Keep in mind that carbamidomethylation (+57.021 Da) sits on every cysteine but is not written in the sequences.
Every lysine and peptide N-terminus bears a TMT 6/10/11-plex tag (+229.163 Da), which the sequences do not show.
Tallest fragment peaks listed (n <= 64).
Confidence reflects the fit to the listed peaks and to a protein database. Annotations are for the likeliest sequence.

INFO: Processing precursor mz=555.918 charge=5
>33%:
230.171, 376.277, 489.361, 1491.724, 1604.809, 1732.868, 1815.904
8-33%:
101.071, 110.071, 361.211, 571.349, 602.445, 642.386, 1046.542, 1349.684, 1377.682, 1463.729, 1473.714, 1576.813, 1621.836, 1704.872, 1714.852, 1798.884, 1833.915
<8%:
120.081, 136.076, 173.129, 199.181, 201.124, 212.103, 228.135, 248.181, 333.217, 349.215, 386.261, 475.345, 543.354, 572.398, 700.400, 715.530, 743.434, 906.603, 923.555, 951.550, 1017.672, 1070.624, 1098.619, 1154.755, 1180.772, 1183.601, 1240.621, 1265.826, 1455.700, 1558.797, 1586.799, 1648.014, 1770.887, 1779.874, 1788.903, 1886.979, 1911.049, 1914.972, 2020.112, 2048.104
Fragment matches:
  101.07 Q immonium
  110.07 H immonium
  173.13 internal-TV-CO
  201.12 internal-TV
  228.14 internal-NL
  230.17 cleaved tag
  333.22 a1
  361.21 b1
  376.28 y1
  489.36 y2
  543.35 a3
  571.35 b3
  602.45 y3
  642.39 b4
  715.53 y4
  743.43 b5
  1046.54 b8
  1183.60 b9
  1240.62 b10
  1349.68 a11
  1377.68 b11
  1463.73 a12
  1473.71 b12-H2O
  1491.72 b12
  1576.81 a13
  1586.80 b13-H2O
  1604.81 b13
  1704.87 a14
  1714.85 b14-H2O
  1732.87 b14
  1815.90 b15-H2O
  1833.92 b15
  1914.97 b16-H2O
Call: MPLATSTDHGHNLQTVQLLIK [near certain]
Calculated mass: 2774.5519 Da
Matched intensity: 82%
Cleavages seen: 16 of 20
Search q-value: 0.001
Protein match: Spectrin beta chain, non-erythrocytic 1 (SPTBN1, Q01082)
Position in protein: 1505-1525
Measured neutral mass: 2774.554 Da
Stretches of unproven order: P2-L3, S6-D8, V16-Q17

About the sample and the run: Sampled organism(s): Homo sapiens. Sample conditions: strain: iPSC line with NKX2-1 GFP and SFTPC tdTomato reporters; material: iPSC-derived alveolar epithelial type 2 cells; genotype: doxycycline-inducible KRAS G12D in AAVS1; extract: whole proteome; tmt mix: doxycycline vs vehicle. The sample was digested using trypsin. MS used: Q Exactive HF-X. Fragments with a clear isotope pattern were recalculated as singly charged ions.